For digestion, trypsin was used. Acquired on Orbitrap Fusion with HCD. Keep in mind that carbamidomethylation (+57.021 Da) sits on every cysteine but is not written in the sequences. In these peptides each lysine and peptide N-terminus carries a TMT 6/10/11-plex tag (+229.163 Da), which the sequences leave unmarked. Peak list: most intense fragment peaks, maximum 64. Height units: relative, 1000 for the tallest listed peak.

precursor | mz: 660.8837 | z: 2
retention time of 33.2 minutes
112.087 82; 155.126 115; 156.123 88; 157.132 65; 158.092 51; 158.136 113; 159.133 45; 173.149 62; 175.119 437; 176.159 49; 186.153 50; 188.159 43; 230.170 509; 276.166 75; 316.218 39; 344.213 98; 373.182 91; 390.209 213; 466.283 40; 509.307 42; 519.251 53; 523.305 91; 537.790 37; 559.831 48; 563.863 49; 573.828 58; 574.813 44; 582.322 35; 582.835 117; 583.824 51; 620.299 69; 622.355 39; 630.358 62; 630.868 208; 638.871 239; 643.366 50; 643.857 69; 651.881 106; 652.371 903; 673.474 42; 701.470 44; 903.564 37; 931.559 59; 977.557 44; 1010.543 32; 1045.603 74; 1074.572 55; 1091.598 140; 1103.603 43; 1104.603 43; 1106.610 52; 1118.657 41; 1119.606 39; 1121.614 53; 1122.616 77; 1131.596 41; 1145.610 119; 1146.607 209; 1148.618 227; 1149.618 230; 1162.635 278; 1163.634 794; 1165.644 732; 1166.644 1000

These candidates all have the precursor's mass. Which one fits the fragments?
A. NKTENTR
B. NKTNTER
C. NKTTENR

NKTENTR (A). Compare the matched b and y ions: 13 for A, 9 for B and 9 for C.

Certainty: 0.99
Fragment assignments:
175.119: y1 +R
276.166: y2 +T
390.209: y3 +N
519.251: y4 +E
620.299: y5 +T
977.557: y6 +K
344.213: b1 +N
701.470: b2 +K
931.559: b4 +TE
466.283: b4(2+)
1045.603: b5 +N
523.305: b5(2+)
573.828: b6(2+) +T
158.092: y1-NH3
373.182: y3-NH3
316.218: a1
673.474: a2
903.564: a4
651.881: precursor-H2O(2+)
652.371: precursor-NH3(2+)
112.087: immonium R-NH3
230.170: tag ion